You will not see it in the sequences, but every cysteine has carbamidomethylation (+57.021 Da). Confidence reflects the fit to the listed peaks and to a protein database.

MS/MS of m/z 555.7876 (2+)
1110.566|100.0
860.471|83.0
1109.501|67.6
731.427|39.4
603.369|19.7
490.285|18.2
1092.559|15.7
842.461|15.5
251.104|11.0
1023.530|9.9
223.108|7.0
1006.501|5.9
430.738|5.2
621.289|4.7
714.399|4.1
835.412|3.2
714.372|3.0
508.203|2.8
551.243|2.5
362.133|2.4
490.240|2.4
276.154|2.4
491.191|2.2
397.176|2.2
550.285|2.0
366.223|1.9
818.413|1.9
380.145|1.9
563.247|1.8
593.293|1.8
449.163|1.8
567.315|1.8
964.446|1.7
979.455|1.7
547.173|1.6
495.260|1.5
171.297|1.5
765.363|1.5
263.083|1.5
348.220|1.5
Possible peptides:
- SYEQLK[hydroxyisobutyryl]EK [90%]
Modified residues: hydroxyisobutyrylation on K6 | Elemental formula: C49H79N11O18 | Precursor mass error: +0.2 ppm | Matched intensity: 74% | Bonds covered: 7 of 7 | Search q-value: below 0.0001 | Neutral mass: 1109.561 Da | Order not shown by the fragments: none
Peak identities:
| m/z | ion |
|---|---|
| 223.108 | a2 |
| 251.104 | b2 |
| 276.154 | y2 |
| 362.133 | b3-H2O |
| 380.145 | b3 |
| 430.738 | y6++ |
| 490.285 | y3 |
| 508.203 | b4 |
| 593.293 | a5 |
| 603.369 | y4 |
| 621.289 | b5 |
| 714.399 | y5-NH3 |
| 731.427 | y5 |
| 835.412 | b6 |
| 842.461 | y6-H2O |
| 860.471 | y6 |
| 964.446 | b7 |
| 1006.501 | y7-NH3 |
| 1023.530 | y7 |
| 1110.566 | precursor |

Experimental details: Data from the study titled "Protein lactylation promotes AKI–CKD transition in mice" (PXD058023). Derived from Mus musculus. Sample conditions: material: kidney. Proteins were proteolysed with trypsin. Source instrument: timsTOF Pro. The peak lists were processed by MaxQuant, which moves fragments of known charge to their 1+ m/z.